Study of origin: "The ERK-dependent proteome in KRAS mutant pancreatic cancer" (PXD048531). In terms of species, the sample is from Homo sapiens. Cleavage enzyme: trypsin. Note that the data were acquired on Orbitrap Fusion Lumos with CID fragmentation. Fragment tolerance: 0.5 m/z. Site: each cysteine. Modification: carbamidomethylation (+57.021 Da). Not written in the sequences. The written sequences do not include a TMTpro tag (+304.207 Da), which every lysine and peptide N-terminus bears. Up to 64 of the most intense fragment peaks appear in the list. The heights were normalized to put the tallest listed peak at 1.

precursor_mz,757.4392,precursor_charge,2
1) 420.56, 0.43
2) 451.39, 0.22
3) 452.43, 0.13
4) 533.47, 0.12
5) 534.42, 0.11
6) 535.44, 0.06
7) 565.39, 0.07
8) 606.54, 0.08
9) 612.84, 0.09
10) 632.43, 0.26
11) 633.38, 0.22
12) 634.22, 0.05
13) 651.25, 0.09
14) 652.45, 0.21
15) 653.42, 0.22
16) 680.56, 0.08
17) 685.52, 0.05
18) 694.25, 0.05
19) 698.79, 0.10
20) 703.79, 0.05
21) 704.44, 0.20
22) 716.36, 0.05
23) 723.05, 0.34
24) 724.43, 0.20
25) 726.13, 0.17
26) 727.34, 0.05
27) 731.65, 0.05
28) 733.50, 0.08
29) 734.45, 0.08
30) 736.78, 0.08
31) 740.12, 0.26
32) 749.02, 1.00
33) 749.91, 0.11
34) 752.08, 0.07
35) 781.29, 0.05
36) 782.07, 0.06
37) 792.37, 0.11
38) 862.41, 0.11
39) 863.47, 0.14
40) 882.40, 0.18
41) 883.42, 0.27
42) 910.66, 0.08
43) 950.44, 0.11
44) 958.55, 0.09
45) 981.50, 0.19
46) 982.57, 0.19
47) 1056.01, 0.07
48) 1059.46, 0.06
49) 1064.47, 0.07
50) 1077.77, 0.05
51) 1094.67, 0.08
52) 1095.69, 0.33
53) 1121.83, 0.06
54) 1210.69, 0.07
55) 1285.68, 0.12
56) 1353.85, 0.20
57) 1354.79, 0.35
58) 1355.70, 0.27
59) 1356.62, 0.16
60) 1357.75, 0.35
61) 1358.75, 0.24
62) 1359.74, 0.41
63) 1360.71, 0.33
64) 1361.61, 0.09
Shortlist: {"DIVTESNK": "almost certain"}
Modifications: only the fixed ones
Calculated mass: 1512.8645 Da
Precursor mass error: -0.4 ppm
Explained intensity: 20%
Cleavages seen: 7 of 7
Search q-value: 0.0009
Source protein: Protein VAC14 homolog (VAC14, Q08AM6)
Residues: 163-170
Observed mass: 1512.864 Da
Residues the ladder does not order: none
Peak identities: 420.56 -> b1, 451.39 -> y1, 533.47 -> b2, 565.39 -> y2, 632.43 -> b3, 652.45 -> y3, 733.50 -> b4, 781.29 -> y4, 862.41 -> b5, 882.40 -> y5, 981.50 -> y6, 1077.77 -> y7-NH3, 1094.67 -> y7